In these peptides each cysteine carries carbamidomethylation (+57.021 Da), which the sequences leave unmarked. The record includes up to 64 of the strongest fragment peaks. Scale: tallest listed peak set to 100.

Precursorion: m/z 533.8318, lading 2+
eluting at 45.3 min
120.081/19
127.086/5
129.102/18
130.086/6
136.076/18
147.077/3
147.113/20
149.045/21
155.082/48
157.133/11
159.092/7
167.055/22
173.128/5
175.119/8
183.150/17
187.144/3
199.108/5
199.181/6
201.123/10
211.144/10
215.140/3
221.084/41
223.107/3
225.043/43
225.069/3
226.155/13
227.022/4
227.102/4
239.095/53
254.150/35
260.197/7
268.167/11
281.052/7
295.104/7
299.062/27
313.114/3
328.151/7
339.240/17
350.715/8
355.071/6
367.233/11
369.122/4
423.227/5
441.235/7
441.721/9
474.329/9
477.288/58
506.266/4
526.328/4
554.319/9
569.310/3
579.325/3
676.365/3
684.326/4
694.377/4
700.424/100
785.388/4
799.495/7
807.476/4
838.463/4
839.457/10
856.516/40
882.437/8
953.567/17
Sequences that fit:
#1 LPGVPETILK - 99%
Modified residues: none
Chemical formula: C50H87N11O14
Explained intensity: 47%
Bonds covered: 8 of 9
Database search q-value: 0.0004
Peak assignments: 147.113 (y1+), 260.197 (y2+), 474.329 (y4+), 700.424 (y6+), 350.715 (y6++), 799.495 (y7+), 856.516 (y8+), 953.567 (y9+), 477.288 (y9++), 211.144 (b2+), 268.167 (b3+), 367.233 (b4+), 694.377 (b7+), 129.102 (y1-H2O+), 130.086 (y1-NH3+), 676.365 (b7-H2O+), 183.150 (a2+), 339.240 (a4+), 254.150 (int. PGV), 328.151 (int. PET), 441.235 (int. PETI), 554.319 (int. PETIL)

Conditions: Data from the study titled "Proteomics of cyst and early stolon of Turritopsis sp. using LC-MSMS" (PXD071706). Sample details: organism: Turritopsis sp; material: early stolon; treatment: mechanical injury. Digested with trypsin. The spectra come from LTQ Orbitrap, and fragmentation was by HCD.